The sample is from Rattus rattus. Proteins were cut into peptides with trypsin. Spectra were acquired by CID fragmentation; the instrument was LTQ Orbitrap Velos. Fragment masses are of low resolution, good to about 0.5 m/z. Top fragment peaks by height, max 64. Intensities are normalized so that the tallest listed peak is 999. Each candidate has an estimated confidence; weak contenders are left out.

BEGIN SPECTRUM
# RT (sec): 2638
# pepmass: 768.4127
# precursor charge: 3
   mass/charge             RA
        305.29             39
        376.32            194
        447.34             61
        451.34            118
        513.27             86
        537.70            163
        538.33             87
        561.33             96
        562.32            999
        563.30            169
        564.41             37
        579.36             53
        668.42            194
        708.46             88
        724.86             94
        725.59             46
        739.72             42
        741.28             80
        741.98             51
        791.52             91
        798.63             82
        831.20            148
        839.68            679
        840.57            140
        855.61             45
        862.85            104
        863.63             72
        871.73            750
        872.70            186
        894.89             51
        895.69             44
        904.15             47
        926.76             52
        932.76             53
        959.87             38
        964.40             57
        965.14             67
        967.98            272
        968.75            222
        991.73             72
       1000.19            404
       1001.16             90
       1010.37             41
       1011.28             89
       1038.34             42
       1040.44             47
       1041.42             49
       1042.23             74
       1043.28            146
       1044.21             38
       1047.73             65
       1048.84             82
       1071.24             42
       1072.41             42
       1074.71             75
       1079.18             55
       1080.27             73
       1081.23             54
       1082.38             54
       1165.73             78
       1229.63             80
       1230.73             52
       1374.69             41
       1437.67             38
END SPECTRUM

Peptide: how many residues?
The peptide has 14 residues.

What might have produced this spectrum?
{"[iTRAQ8plex]-AADLRQDFNLM[Oxidation]EQK[iTRAQ8plex]": "very high"}

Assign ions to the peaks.
376.32 is b1, 447.34 is b2, 451.34 is y1, 537.70 is b7 2+ or y10-H2O 3+, 561.33 is y2-H2O, 562.32 is b3, 563.30 is b3 iso1, 579.36 is y2, 668.42 is b9 2+, 708.46 is y3, 724.86 is b10 2+, 798.63 is b11 2+, 855.61 is y4, 871.73 is y11 2+, 1074.71 is b7, 1229.63 is y7, 1230.73 is y7 iso1

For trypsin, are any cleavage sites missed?
1, namely after R5.